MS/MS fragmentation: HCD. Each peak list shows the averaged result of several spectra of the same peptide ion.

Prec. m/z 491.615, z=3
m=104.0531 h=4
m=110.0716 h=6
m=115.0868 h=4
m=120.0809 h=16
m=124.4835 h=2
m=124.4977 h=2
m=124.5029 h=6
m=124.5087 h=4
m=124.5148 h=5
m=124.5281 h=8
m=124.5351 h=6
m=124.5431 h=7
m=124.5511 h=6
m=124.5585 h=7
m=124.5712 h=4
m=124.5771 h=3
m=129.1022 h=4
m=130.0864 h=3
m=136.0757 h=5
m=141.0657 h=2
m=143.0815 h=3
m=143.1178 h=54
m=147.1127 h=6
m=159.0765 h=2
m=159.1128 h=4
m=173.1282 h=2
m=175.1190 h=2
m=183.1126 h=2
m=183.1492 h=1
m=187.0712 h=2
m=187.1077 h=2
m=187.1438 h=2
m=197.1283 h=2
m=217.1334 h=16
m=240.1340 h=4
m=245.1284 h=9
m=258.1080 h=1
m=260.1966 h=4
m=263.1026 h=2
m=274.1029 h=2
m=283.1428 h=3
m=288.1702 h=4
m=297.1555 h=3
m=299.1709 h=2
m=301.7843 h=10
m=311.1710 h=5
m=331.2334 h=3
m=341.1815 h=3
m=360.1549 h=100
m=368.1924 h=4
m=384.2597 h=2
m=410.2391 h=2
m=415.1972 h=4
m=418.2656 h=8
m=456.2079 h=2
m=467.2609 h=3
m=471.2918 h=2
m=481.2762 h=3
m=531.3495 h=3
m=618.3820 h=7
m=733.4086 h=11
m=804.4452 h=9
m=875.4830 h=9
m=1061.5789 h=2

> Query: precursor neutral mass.
From (m/z − 1.00728) × 3 we get 1471.823 Da.

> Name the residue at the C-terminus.
Lysine, symbol K.

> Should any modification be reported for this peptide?
No modifications to list.

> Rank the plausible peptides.
GIAGLSVAADSLSAIK
Reliability: 99%

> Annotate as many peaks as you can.
  129.1022 y1-H2O
  130.0864 y1-NH3
  143.1178 a2
  147.1127 y1
  258.1080 internal-AAD
  260.1966 y2
  274.1029 internal-ADS
  299.1709 b4
  331.2334 y3
  418.2656 y4
  481.2762 b6-H2O
  531.3495 y5
  618.3820 y6
  733.4086 y7
  804.4452 y8
  875.4830 y9
  1061.5789 y11

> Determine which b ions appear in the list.
b4.